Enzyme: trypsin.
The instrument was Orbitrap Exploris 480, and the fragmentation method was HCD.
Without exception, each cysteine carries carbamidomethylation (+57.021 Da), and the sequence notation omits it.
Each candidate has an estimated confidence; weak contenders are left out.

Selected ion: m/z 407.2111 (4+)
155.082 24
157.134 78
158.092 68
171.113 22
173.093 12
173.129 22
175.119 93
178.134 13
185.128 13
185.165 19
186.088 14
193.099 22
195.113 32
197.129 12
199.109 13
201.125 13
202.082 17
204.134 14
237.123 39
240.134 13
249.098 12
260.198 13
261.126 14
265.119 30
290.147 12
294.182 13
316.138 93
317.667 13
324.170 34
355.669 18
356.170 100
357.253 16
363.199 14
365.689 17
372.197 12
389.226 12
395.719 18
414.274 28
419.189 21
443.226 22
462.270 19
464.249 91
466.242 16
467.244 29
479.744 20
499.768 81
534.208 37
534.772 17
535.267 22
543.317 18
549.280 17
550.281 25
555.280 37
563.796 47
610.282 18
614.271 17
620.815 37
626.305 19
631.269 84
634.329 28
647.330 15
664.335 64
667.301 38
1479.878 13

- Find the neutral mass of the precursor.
  Neutral mass = 4 × (m/z − 1.00728) = 1624.815 Da.

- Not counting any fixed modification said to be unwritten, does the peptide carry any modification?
  No, there is none to report.

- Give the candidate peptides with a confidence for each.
  NALSNQAHRPQYAR
Conf.: confident

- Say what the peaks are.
  y1	175.119
y7^2+	464.249
y8^2+	499.768
a2	158.092
y11^2+	664.335
y9^2+	563.796
y10^2+	620.815
y9-NH3^2+	555.280
y5	634.329
y11^3+	443.226
y6^2+	395.719
b2	186.088
y5^2+	317.667

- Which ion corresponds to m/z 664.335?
  At m/z 664.335: y11^2+, corresponding to the last 11 residues (SNQAHRPQYAR), charge 2+.

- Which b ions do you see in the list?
  b2.

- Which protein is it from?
  Serine/threonine-protein phosphatase 6 regulatory subunit 3 (A0A8R2M8M3), residues 495 to 508; number of other genes with the same peptide: 1.